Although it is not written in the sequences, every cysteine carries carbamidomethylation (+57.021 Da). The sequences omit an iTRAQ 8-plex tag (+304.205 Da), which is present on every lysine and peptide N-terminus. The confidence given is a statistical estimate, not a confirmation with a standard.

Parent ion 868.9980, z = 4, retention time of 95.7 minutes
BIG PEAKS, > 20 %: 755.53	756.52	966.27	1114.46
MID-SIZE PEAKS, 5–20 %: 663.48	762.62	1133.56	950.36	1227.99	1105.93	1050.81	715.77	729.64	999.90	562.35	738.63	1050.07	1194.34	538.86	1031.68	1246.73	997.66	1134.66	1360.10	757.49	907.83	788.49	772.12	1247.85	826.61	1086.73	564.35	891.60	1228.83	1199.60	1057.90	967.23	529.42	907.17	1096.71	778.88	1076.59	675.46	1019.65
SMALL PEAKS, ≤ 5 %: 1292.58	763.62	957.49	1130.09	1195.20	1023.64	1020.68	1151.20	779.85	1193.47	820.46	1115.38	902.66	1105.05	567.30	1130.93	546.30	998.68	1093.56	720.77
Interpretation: STAVVEQGGIQTVDQLIKELPELLQR - confident
Chemical formula: C139[13C]14H262N40[15N]2O48
Theoretical neutral mass: 3471.9762 Da
Bond coverage: 16 of 25
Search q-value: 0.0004
Source protein: Programmed cell death 6-interacting protein (Pdcd6ip, Q9QZA2)
Position in protein: 426-451
Observed mass: 3471.963 Da
What each peak is:
  529.42 y4
  538.86 b8²⁺
  564.35 b3
  663.48 b4
  715.77 y9²⁺
  738.63 b12²⁺ or y6-NH3
  755.53 y6
  756.52 y6 isotope
  762.62 b5
  763.62 b5 isotope
  772.12 y10²⁺
  891.60 b6
  950.36 y13²⁺
  966.27 b16²⁺
  997.66 y8
  998.68 y8 isotope
  999.90 y14²⁺
  1019.65 b7
  1020.68 b7 isotope
  1050.07 y15²⁺
  1076.59 b8
  1114.46 y16²⁺
  1133.56 b9
  1134.66 b9 isotope
  1227.99 y19²⁺
  1246.73 b10
  1247.85 b10 isotope
  1360.10 b20²⁺

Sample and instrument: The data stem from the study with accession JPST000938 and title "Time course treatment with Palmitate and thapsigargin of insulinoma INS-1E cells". Sample organism: Rattus rattus. Sample details: material: INS-1E insulinoma cells; strain: INS-1E. Proteolysis: trypsin. Peptides were fragmented with CID and the spectra were recorded on LTQ Orbitrap Velos. The fragment scans are low resolution (about ±0.5 m/z).